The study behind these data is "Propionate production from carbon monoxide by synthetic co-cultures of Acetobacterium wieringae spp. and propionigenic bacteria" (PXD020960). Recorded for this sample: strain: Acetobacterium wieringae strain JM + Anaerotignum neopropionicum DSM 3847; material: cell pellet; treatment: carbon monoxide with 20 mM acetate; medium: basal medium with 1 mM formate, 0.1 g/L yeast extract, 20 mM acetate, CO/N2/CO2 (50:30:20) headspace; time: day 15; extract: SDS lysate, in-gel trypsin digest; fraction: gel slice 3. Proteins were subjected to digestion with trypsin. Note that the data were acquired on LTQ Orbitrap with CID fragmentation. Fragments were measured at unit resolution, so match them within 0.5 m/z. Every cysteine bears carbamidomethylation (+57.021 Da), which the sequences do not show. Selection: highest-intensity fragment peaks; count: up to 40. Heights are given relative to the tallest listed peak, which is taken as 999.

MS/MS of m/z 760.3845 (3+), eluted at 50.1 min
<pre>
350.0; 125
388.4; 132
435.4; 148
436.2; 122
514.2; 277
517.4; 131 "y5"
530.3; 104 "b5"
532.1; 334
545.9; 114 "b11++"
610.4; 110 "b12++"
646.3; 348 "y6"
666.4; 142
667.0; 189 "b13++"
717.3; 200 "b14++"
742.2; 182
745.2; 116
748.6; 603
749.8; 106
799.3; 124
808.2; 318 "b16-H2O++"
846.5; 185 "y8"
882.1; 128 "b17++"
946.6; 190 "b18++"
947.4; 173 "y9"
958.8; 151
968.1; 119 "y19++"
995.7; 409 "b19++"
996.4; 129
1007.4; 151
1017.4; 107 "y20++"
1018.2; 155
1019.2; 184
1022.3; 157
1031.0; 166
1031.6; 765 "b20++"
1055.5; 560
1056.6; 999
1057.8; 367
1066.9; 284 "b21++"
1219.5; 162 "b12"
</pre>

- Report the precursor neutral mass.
  The calculation (m/z − 1.00728) × 3 returns 2278.132 Da.

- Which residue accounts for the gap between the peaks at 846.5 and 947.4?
  It works out to 100.9, which fits threonine (T) (residue mass 101.0).

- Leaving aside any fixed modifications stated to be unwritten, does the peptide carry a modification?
  Yep: oxidation on M7.

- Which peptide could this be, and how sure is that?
  NMVNATM(+15.99)AGLAELTTVEEVAAK - 98%

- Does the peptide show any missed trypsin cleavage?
  No site was missed.

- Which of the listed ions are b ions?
  b5, b11, b12, b13, b14, b17, b18, b19, b20 and b21.